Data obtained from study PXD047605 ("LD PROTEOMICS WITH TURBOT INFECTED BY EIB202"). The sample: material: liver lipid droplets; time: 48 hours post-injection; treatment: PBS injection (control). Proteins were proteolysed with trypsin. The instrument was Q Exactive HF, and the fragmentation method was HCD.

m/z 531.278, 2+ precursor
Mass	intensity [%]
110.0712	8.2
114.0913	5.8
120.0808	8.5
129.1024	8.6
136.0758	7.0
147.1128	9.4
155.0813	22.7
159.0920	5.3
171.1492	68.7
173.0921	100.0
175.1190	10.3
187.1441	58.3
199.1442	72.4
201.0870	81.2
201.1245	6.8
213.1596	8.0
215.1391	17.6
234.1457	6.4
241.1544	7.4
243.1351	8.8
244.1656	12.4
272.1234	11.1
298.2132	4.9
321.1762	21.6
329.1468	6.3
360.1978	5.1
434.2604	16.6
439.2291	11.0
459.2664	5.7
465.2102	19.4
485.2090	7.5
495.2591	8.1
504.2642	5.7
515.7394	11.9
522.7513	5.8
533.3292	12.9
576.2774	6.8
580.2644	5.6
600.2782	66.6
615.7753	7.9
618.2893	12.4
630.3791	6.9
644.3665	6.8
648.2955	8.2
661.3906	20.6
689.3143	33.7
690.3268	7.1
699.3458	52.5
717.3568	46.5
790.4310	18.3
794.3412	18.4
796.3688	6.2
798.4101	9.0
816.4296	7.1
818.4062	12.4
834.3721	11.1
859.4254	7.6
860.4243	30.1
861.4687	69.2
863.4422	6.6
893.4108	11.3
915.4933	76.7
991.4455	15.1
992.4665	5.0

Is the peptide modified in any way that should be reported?
No, there is none to report.

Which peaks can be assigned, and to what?
147.1128: y1 +K | 234.1457: y2 +S | 321.1762: y3 +S | 434.2604: y4 +L | 533.3292: y5 +V | 661.3906: y6 +Q | 790.4310: y7 +E | 861.4687: y8 +A | 201.0870: b2 +AE | 272.1234: b3 +A | 129.1024: y1-H2O | 644.3665: y6-NH3 | 173.0921: a2 | 329.1468: internal-AEQ

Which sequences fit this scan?
* AEAEQVLSSK - 99%
Likely co-fragmented peptide: TIFAEHVSDEC(cam)KR, charge 3, m/z 531.26; its peaks: 175.1190: y1 | 215.1391: b2 | 699.3458: b6 | 794.3412: y6 | 798.4101: b7 | 893.4108: y7